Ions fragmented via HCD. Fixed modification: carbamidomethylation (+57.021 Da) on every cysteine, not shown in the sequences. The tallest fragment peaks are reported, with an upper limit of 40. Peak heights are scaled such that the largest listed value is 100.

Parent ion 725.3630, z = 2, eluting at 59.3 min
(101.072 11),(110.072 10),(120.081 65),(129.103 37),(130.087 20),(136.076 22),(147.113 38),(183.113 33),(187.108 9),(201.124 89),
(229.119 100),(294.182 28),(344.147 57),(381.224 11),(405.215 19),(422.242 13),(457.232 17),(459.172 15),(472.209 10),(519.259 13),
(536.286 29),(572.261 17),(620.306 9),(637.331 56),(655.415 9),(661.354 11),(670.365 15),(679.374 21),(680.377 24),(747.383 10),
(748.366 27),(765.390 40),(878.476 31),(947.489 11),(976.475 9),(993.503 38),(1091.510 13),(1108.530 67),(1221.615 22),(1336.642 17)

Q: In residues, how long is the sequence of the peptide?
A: Number of residues: 12.

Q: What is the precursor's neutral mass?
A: 1448.711 Da, which is the difference m/z − 1.00728 multiplied by 2.

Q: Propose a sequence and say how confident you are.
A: LDIDDLQTNQFK [0.99]

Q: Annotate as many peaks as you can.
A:
ion	m/z
b2	229.119
a2	201.124
y9	1108.530
immonium F	120.081
internal DID	344.147
y5	637.331
y6	765.390
y1	147.113
y8	993.503
y1-H2O	129.103
y7	878.476
y4	536.286
y2	294.182
y6-NH3	748.366
y10	1221.615
y1-NH3	130.087
y3-NH3	405.215
b4	457.232
y11	1336.642
b5	572.261
internal DIDD	459.172
y9-NH3	1091.510
y3	422.242
y4-NH3	519.259
immonium Q	101.072
y6-H2O	747.383
y5-NH3	620.306
y8-NH3	976.475

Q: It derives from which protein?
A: Ras GTPase-activating-like protein IQGAP2 (IQGAP2, Q13576), residues 1493 to 1504.

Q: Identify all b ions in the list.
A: b2, b4 and b5.

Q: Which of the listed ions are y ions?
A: y1, y2, y3, y4, y5, y6, y7, y8, y9, y10 and y11.

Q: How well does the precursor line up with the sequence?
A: The theoretical m/z is 725.3646, which gives an error of -2.3 ppm.